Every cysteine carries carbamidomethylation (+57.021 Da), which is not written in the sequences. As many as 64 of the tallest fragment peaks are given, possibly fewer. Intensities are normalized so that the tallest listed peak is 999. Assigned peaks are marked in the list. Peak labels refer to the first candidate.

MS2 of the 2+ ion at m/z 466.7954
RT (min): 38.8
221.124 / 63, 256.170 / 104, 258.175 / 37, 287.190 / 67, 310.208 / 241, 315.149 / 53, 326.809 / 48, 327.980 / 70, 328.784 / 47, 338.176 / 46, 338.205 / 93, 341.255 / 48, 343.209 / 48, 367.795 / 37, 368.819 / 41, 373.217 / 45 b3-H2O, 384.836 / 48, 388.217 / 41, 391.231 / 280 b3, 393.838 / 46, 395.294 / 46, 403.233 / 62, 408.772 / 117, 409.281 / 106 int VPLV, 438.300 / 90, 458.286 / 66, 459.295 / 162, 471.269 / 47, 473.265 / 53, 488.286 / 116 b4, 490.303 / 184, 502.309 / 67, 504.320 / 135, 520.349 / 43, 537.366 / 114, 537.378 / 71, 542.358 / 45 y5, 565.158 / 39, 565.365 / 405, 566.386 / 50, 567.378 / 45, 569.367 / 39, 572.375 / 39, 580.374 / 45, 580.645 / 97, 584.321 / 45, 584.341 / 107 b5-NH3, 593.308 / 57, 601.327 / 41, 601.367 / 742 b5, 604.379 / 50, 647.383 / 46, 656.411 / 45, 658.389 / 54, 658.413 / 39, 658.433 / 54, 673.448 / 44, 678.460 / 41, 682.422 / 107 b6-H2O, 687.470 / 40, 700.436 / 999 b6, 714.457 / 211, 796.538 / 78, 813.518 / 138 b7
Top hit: YKVPLVIT [98%]
Elemental formula: C46H77N9O11 | Calculated mass: 931.5743 Da | Precursor error: +2.1 ppm | Share of listed intensity explained: 40% | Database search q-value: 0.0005 | Measured neutral mass: 931.576 Da | Specificity: one end was not made by the enzyme

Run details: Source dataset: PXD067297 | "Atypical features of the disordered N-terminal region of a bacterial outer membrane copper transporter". Taxonomy: Caulobacter vibrioides NA1000. Conditions of this sample: strain: NA1000; medium: PYE. The proteins were cleaved with trypsin. Acquisition instrument: timsTOF Pro.